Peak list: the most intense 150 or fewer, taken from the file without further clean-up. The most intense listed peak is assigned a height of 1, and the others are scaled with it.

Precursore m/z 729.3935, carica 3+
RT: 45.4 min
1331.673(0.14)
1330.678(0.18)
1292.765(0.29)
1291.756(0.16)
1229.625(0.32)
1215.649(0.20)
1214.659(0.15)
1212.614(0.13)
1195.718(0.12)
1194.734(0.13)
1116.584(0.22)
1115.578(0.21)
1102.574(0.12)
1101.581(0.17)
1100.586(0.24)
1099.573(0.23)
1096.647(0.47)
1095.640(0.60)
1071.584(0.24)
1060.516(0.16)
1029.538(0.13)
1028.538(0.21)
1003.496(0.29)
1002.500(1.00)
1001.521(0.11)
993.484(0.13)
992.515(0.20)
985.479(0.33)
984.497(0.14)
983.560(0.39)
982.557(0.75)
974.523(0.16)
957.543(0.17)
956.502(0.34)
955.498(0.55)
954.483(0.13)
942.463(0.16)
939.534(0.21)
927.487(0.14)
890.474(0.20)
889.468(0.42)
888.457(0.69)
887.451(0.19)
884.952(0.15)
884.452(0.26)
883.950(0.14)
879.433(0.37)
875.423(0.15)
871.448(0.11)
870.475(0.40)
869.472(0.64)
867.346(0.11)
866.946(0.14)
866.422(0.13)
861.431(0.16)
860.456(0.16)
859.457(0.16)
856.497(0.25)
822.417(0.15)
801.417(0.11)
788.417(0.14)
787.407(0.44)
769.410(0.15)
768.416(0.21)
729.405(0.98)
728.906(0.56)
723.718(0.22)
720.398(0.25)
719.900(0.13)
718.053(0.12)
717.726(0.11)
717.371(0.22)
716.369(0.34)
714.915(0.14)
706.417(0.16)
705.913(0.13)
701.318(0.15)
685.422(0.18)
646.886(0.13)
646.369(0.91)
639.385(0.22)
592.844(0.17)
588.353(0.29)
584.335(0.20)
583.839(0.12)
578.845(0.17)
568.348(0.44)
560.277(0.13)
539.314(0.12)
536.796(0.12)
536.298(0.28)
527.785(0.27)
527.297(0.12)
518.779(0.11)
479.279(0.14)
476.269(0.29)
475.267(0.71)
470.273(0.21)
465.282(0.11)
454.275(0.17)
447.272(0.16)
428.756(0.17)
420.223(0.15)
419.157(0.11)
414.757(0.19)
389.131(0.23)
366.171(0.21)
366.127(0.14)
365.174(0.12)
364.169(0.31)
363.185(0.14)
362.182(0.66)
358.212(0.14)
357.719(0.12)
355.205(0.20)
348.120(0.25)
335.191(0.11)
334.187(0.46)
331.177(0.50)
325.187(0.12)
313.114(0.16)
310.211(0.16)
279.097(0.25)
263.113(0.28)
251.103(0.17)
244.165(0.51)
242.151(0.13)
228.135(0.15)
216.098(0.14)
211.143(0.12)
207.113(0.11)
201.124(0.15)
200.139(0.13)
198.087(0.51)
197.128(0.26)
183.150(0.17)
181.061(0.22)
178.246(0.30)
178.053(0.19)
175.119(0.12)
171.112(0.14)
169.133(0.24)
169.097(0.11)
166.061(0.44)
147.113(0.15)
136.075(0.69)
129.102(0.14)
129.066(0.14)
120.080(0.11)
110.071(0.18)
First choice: LR(+10.01)K(+8.01)DDPLTNLNTAFDVAEK(+8.01) - 0.99
Precursor mass error: -0.1 ppm
Bond coverage: 10 of 18
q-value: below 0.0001
From protein: Alpha-actinin-1 (ACTN1, P12814)
Location: 196-214
Protein's organism: Homo sapiens
Neutral mass: 2185.159 Da
Order not shown by the fragments: L1-D5, P6-L7, F14-D15, A17-K19
Annotation: 120.080: imm. F | 355.205: y3 | 428.756: b7(2+) | 454.275: y4 | 470.273: b8-H2O(2+) | 479.279: b8(2+) | 527.297: b9-H2O(2+) | 527.785: b9-NH3(2+) | 536.298: b9(2+) | 536.796: b9(2+) M+1 | 583.839: b10-H2O(2+) | 584.335: b10-NH3(2+) | 592.844: b10(2+) | 646.369: b5 | 716.369: y6 | 717.371: y6 M+1 | 723.718: p-NH3(3+) | 787.407: y7 | 788.417: y7 M+1 | 856.497: b7 | 866.946: b15(2+) | 888.457: y8 | 889.468: y8 M+1 | 890.474: y8 M+2 | 939.534: b8-H2O | 957.543: b8 | 984.497: y9-H2O | 985.479: y9-NH3 | 1002.500: y9 | 1003.496: y9 M+1 | 1028.538: y18-NH3(2+) | 1071.584: b9 | 1115.578: y10 | 1116.584: y10 M+1 | 1212.614: y11-NH3 | 1229.625: y11 | 1330.678: y12 | 1331.673: y12 M+1

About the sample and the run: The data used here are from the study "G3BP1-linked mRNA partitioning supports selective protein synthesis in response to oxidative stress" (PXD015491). Species of origin: Homo sapiens. Cleaved with trypsin. Spectra were recorded on Orbitrap Fusion Lumos using HCD fragmentation.